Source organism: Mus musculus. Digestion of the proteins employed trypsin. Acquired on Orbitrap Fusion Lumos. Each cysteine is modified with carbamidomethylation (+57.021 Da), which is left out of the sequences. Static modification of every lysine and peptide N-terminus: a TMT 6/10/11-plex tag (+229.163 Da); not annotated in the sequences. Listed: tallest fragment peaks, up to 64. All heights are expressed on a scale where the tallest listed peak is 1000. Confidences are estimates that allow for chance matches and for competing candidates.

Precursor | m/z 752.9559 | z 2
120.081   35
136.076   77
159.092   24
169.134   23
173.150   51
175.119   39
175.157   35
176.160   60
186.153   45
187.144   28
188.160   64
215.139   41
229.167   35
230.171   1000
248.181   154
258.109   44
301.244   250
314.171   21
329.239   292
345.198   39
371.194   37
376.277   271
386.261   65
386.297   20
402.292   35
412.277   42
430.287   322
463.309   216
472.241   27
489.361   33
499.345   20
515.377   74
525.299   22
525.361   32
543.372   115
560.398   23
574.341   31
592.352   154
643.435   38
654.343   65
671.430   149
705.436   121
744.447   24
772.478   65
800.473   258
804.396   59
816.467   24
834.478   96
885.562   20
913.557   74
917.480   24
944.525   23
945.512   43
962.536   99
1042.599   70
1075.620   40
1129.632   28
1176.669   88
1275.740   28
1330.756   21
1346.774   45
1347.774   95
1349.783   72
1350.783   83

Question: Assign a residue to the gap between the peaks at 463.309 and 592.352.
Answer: A residue mass of 129.043, that of glutamate (E), matches the observed gap of 129.043.

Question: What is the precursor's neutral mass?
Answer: Result 1503.897 Da; calc: (m/z − 1.00728) × 2.

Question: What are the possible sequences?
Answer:
#1 VTIQEIESK, probability 0.99

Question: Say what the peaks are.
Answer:
187.144	internal TI-CO
215.139	internal TI
230.171	intact tag
258.109	internal QE
301.244	a1
329.239	b1
371.194	internal IQE
376.277	y1
402.292	a2
412.277	b2-H2O
430.287	b2
463.309	y2
472.241	internal TIQE
515.377	a3
525.361	b3-H2O
543.372	b3
574.341	y3-H2O
592.352	y3
643.435	a4
671.430	b4
705.436	y4
744.447	p-NH3^2
772.478	a5
800.473	b5
816.467	y5-H2O
834.478	y5
885.562	a6
913.557	b6
944.525	y6-H2O
945.512	y6-NH3
962.536	y6
1042.599	b7
1075.620	y7
1129.632	b8
1176.669	y8

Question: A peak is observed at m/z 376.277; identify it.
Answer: The peak at m/z 376.277 is assigned to y1, which represents the last residue (K), charge 1+.

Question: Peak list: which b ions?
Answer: b1, b2, b3, b4, b5, b6, b7 and b8.

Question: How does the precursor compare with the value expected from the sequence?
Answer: The calculated m/z is 752.9530, so the error is +3.9 ppm.

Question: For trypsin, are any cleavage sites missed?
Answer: No site was missed.